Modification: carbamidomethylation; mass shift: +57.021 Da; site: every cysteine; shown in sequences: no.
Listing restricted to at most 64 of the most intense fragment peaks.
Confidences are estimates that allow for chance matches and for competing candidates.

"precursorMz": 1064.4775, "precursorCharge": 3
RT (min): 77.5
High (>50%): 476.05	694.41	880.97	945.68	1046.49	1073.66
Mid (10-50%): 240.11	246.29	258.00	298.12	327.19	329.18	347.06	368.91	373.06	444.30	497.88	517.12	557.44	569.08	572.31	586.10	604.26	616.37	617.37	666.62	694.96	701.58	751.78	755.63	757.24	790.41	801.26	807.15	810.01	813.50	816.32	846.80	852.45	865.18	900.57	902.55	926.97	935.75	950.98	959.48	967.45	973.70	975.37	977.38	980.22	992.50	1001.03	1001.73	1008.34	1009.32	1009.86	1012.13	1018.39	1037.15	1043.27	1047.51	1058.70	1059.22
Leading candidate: MSQEQWQQQQEEEDERETAALLEEAR - 99%
Formula: C130H203N39O53S
Theoretical neutral mass: 3190.4109 Da
Mass error: -0.1 ppm
Intensity explained: 46%
Cleavages seen: 14 of 25
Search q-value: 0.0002
From protein: Splicing factor YJU2 (Yju2, Q9D6J3)
Protein positions: 178-203
Precursor neutral mass: 3190.411 Da
Residues whose order the peaks leave open: M1-Q3, R16-E17, T18-E24, A25-R26
Fragment matches: 246.29 y(2), 973.70 y(9), 694.41 y(12)^2, 751.78 y(13)^2, 816.32 y(14)^2, 880.97 y(15)^2, 945.68 y(16)^2, 1009.32 y(17)^2, 1073.66 y(18)^2, 347.06 b(3), 476.05 b(4), 604.26 b(5), 790.41 b(6), 1046.49 b(8), 967.45 b(15)^2, 329.18 b(3)-H2O, 1058.70 parent-H2O^3, 1047.51 b(8)+i

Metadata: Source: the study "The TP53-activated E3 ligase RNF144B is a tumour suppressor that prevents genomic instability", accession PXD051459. Source species: Mus musculus. Conditions of this sample: material: oncogene-expressing (E1A, HRas G12V) mouse embryonic fibroblasts; genotype: Rnf144b knockdown (shRNA); medium: DMEM with 10% FBS. Proteins were digested with trypsin. Acquisition details: instrument Orbitrap Eclipse, fragmentation HCD. Fragment m/z values are accurate only to about 0.5.